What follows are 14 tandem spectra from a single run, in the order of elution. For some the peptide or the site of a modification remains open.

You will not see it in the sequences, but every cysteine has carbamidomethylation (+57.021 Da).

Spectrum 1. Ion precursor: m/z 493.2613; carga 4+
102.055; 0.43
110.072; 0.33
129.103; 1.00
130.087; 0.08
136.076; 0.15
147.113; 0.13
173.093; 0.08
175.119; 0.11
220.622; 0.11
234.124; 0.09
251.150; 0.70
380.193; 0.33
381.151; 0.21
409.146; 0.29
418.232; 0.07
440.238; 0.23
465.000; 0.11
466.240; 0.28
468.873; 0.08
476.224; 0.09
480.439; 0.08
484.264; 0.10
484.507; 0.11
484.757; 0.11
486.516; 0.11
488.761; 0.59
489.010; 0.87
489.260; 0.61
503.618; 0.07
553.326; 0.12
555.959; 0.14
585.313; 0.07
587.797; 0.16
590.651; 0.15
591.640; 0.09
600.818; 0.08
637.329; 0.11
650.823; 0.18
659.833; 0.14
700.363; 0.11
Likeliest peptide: EASKRPPGHGATEVLHQR (0.60)
Fragment matches:
175.119 y(1)
440.238 y(3)
220.622 y(3)++
553.326 y(4)
590.651 y(16)+++
659.833 b(13)++
650.823 b(13)-H2O++
700.363 b(14)-H2O++
102.055 a(1)
173.093 a(2)
488.761 precursor-H2O++++
489.010 precursor-NH3++++
110.072 Imm-H
489.260 precursor-NH3++++ isotope

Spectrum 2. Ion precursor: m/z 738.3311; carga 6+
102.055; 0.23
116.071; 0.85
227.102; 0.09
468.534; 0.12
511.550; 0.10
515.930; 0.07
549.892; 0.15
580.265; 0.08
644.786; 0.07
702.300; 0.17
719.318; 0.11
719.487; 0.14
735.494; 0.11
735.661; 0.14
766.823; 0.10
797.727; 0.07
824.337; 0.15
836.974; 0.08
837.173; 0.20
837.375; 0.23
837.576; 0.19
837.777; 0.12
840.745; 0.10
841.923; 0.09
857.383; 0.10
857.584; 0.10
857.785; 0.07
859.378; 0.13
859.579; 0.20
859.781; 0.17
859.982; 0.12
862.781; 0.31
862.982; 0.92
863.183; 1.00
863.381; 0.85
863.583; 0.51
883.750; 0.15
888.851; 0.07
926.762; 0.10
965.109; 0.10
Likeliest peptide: RPSHGKHEDDEDEDEEEDQPRPDHPPQRPSRPEQQEP (0.90)
Specificity: one end was not made by the enzyme
Fragment matches:
116.071 y(1)
515.930 y(13)+++
841.923 y(14)++
797.727 y(20)+++
840.745 y(21)+++
883.750 y(22)+++
926.762 y(23)+++
965.109 y(24)+++
580.265 b(10)++
644.786 b(11)++
702.300 b(12)++
468.534 b(12)+++
766.823 b(13)++
511.550 b(13)+++
824.337 b(14)++
549.892 b(14)+++
888.851 b(15)++
227.102 y(2)-H2O
735.494 precursor-NH3^6
102.055 Imm-E
735.661 precursor-NH3^6 isotope

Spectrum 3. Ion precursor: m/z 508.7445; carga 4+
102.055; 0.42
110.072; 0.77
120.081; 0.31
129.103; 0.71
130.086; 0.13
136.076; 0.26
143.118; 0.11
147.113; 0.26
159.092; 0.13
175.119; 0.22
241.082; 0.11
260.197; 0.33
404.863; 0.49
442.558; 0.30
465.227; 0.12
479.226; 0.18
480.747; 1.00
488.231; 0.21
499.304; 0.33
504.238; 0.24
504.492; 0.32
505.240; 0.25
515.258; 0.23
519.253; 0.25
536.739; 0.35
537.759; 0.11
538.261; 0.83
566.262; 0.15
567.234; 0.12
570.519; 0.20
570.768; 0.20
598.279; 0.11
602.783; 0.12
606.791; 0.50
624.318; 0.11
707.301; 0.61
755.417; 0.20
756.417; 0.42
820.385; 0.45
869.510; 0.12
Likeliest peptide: YREEELHN(+0.98)LRGDGTGER (0.90)
Fragment matches:
175.119 y(1)
519.253 y(5)
480.747 y(9)++
538.261 y(10)++
606.791 y(11)++
404.863 y(11)+++
442.558 y(12)+++
707.301 b(5)
820.385 b(6)
479.226 b(7)++
536.739 b(8)++
505.240 b(12)+++
598.279 y(11)-NH3++
504.238 precursor-H2O++++
504.492 precursor-NH3++++
102.055 Imm-E
110.072 Imm-H
136.076 Imm-Y

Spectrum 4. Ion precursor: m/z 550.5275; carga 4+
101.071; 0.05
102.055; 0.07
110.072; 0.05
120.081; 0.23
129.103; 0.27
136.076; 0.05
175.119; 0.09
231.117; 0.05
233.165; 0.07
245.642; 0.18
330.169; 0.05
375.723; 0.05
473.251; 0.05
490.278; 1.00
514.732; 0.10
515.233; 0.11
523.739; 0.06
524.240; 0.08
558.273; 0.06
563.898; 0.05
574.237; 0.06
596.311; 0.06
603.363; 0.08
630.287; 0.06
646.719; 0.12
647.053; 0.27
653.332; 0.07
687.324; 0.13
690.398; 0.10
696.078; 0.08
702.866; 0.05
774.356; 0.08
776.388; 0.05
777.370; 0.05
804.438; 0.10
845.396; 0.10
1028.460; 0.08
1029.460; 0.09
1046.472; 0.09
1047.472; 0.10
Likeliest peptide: QFGVTDFVNPKDHNKPVQE (0.60)
Fragment matches:
596.311 y(10)++
653.332 y(11)++
702.866 y(12)++
776.388 y(13)++
630.287 b(6)-H2O
777.370 b(7)-H2O
101.071 a(1)
102.055 Imm-E
110.072 Imm-H
120.081 Imm-F

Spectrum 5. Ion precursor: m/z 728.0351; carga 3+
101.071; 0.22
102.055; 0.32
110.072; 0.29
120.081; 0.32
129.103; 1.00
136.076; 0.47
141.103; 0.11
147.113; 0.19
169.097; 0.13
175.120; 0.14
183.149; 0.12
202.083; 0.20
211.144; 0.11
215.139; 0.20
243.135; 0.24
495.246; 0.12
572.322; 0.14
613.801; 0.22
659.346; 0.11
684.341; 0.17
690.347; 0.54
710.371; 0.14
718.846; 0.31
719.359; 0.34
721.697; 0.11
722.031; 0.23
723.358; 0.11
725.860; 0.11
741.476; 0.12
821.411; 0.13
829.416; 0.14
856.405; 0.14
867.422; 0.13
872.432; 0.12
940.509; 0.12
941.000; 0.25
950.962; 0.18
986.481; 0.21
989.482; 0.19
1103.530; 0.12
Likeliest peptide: IPAGTTYYLVNPHDHQN(+0.98)LK (0.45) or IPAGTTYYLVNPHDHQ(+0.98)NLK (0.40)
Fragment matches under the best match:
147.113 y(1)
989.482 y(8)
495.246 y(8)++
1103.530 y(9)
821.411 y(13)++
950.962 y(16)++
986.481 y(17)++
690.347 y(18)+++
211.144 b(2)
867.422 b(8)
129.103 y(1)-H2O
183.149 a(2)
722.031 precursor-H2O+++
101.071 Imm-Q
110.072 Imm-H
136.076 Imm-Y

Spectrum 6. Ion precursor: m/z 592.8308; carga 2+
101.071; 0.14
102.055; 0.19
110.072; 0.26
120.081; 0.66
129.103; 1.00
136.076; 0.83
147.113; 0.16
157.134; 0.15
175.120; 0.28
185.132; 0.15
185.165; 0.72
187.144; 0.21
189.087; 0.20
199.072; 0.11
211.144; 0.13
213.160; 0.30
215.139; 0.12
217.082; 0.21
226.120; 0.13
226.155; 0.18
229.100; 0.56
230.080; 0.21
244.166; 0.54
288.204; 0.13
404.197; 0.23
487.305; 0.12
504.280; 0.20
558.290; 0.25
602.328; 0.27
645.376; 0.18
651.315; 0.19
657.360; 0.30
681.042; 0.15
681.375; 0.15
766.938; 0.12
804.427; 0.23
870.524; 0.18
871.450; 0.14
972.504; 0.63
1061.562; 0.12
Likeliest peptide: LVTDADNVIPK (0.80)
Fragment matches:
147.113 y(1)
244.166 y(2)
871.450 y(8)
972.504 y(9)
213.160 b(2)
129.103 y(1)-H2O
226.155 y(2)-H2O
185.165 a(2)

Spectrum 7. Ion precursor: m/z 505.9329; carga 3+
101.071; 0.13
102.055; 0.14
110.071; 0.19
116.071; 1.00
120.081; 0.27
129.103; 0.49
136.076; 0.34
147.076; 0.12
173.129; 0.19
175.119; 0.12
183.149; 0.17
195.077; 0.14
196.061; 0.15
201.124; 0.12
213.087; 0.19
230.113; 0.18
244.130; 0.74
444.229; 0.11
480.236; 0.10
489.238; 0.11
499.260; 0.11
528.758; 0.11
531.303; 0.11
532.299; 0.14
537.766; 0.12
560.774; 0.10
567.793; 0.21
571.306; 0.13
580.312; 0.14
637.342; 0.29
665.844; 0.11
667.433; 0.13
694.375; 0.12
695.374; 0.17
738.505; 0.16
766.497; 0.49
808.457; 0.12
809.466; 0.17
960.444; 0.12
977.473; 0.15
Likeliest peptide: QLKYQGN(+0.98)SGPLVNP (0.55) or QLKYQ(+0.98)GNSGPLVNP (0.20) or Q(+0.98)LKYQGNSGPLVNP (0.05)
Fragment matches under the best match:
116.071 y(1)
230.113 y(2)
694.375 y(13)++
977.473 b(9)
489.238 b(9)++
537.766 b(10)++
213.087 y(2)-NH3
960.444 b(9)-NH3
480.236 b(9)-H2O++
528.758 b(10)-H2O++
101.071 a(1)
136.076 Imm-Y

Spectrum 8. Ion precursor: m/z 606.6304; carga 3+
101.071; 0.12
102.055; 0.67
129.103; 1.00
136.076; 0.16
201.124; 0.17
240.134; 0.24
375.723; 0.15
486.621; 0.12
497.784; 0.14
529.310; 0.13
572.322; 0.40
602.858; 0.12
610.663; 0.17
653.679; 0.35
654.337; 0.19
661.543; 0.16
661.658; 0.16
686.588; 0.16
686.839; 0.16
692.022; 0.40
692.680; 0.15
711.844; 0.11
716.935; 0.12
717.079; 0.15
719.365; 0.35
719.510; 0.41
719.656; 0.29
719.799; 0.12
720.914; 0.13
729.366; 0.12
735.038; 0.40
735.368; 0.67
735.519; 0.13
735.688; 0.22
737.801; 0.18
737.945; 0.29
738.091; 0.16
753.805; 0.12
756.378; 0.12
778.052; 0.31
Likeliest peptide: unknown

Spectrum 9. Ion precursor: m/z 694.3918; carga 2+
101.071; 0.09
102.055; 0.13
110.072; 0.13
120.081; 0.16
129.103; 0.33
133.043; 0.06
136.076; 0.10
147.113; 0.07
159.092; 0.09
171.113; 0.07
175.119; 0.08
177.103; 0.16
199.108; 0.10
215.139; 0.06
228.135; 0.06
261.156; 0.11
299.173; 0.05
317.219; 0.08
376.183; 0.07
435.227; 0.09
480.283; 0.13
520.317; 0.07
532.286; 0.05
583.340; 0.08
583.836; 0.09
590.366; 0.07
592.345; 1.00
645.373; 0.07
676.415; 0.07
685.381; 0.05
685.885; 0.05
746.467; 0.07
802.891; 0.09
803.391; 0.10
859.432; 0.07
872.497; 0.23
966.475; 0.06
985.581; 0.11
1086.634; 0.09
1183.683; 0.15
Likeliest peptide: GFPTINILRN(+0.98)GGK (0.98)
Fragment matches:
147.113 y(1)
261.156 y(3)
376.183 y(4)
532.286 y(5)
645.373 y(6)
872.497 y(8)
985.581 y(9)
1086.634 y(10)
1183.683 y(11)
592.345 y(11)++
129.103 y(1)-H2O
583.340 y(11)-H2O++
583.836 y(11)-NH3++
177.103 a(2)
685.381 precursor-H2O++
171.113 internal-PT-CO
199.108 internal-PT
215.139 internal-TI
228.135 internal-IN
120.081 Imm-F
685.885 precursor-H2O++ isotope

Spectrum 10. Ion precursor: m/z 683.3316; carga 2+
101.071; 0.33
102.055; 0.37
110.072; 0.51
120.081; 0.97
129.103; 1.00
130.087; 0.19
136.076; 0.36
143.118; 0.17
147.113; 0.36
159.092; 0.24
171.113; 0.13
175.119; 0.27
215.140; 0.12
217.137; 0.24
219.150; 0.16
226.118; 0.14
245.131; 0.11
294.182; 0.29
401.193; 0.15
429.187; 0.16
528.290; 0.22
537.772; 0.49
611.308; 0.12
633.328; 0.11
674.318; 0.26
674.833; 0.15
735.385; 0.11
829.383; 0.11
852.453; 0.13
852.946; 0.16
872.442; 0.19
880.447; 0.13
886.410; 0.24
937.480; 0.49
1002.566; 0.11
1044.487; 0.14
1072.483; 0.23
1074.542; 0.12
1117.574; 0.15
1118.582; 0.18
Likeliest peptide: SGFHGTELGWFK (0.99)
Specificity: one end was not made by the enzyme
Fragment matches:
147.113 y(1)
294.182 y(2)
880.447 y(7)
937.480 y(8)
1074.542 y(9)
537.772 y(9)++
611.308 y(10)++
429.187 b(4)
829.383 b(8)
886.410 b(9)
1072.483 b(10)
129.103 y(1)-H2O
130.087 y(1)-NH3
401.193 a(4)
1044.487 a(10)
143.118 internal-LG-CO
171.113 internal-LG
102.055 Imm-E
110.072 Imm-H
120.081 Imm-F
159.092 Imm-W

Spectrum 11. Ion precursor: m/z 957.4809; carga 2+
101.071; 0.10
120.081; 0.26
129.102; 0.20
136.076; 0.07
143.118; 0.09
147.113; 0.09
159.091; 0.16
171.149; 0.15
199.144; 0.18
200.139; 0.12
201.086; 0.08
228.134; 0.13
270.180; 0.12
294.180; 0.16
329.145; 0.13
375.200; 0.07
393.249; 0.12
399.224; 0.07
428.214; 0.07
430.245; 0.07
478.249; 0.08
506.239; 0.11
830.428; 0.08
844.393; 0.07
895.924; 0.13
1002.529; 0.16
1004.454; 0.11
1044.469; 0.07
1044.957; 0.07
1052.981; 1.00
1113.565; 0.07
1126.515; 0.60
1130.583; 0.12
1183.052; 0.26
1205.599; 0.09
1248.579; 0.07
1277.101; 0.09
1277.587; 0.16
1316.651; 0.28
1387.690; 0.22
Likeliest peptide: VVAEQAGEQGFEYIVFK (0.99)
Specificity: one end was not made by the enzyme
Fragment matches:
147.113 y(1)
294.180 y(2)
393.249 y(3)
1002.529 y(8)
1130.583 y(9)
1316.651 y(11)
1387.690 y(12)
199.144 b(2)
270.180 b(3)
399.224 b(4)
129.102 y(1)-H2O
1113.565 y(9)-NH3
171.149 a(2)
329.145 internal-AEQ
428.214 internal-VAEQ
101.071 Imm-Q
120.081 Imm-F
136.076 Imm-Y

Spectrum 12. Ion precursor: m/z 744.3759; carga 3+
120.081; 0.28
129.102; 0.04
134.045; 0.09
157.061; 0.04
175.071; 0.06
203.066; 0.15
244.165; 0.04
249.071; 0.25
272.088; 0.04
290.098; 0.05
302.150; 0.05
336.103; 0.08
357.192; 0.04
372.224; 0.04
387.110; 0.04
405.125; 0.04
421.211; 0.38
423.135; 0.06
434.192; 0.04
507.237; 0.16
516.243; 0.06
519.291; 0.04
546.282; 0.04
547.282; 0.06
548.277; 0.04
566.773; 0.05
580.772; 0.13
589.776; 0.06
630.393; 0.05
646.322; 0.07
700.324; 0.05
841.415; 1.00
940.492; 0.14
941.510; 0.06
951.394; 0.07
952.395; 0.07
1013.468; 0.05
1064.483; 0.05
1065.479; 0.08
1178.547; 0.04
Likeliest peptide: QVKNN(+0.98)N(+0.98)PFSFLVPPQESQR (0.20) or QVKN(+0.98)NN(+0.98)PFSFLVPPQESQR (0.20) or Q(+0.98)VKNNN(+0.98)PFSFLVPPQESQR (0.15) or QVKN(+0.98)N(+0.98)NPFSFLVPPQESQR (0.15)
Fragment matches under the best match:
841.415 y(7)
421.211 y(7)++
940.492 y(8)
700.324 b(6)
516.243 b(9)++
1178.547 b(10)
589.776 b(10)++
646.322 b(11)++
1013.468 b(9)-H2O
507.237 b(9)-H2O++
580.772 b(10)-H2O++
120.081 Imm-F

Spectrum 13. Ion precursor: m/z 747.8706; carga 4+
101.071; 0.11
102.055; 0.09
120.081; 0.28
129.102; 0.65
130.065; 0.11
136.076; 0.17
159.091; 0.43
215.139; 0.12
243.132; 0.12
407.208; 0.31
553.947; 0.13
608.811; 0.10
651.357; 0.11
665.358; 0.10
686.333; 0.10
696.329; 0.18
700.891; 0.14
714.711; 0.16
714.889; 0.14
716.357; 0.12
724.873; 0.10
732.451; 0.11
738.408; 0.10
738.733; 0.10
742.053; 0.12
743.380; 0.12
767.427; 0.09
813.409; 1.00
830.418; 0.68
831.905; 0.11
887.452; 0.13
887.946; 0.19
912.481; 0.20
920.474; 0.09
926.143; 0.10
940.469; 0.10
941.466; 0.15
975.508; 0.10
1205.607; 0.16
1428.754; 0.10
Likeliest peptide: IESEGGLIETWNPNN(+0.98)KPFQCAGVALSR (0.45) or IESEGGLIETWNPN(+0.98)NKPFQCAGVALSR (0.10)
Fragment matches under the best match:
1205.607 y(11)
724.873 y(13)++
830.418 y(15)++
553.947 y(15)+++
887.452 y(16)++
243.132 b(2)
686.333 b(7)
716.357 y(13)-NH3++
215.139 a(2)
743.380 precursor-H2O++++
101.071 Imm-Q
102.055 Imm-E
120.081 Imm-F
159.091 Imm-W
887.946 y(16)++ isotope

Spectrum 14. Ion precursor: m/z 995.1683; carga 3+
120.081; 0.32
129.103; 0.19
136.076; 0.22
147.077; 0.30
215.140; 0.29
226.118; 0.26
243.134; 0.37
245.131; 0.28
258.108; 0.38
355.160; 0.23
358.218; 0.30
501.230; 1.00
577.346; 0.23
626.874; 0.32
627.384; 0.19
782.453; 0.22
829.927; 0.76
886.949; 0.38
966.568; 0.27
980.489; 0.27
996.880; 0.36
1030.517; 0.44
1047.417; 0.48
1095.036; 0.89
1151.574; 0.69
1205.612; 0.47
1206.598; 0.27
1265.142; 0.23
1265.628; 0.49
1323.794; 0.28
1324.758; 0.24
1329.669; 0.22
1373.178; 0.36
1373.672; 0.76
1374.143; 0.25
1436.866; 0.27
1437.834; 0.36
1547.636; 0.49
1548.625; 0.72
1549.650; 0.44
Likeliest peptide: MIIIAQGKGALGVAIPGCPETFEEPQEQ (0.90)
Specificity: one end was not made by the enzyme
Fragment matches:
147.077 y(1)
501.230 y(4)
1547.636 y(13)
245.131 b(2)
358.218 b(3)
577.346 b(12)++
626.874 b(13)++
1323.794 b(14)
1436.866 b(15)
258.108 y(2)-H2O
355.160 internal-EPQ
120.081 Imm-F

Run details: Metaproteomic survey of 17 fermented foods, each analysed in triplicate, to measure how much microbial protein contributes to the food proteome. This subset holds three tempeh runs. Sample details: material: tempeh; extract: SDS lysate, S-Trap tryptic peptides. Digestion of the proteins employed trypsin. Tandem mass spectra were obtained on Orbitrap Exploris 480 by means of HCD fragmentation.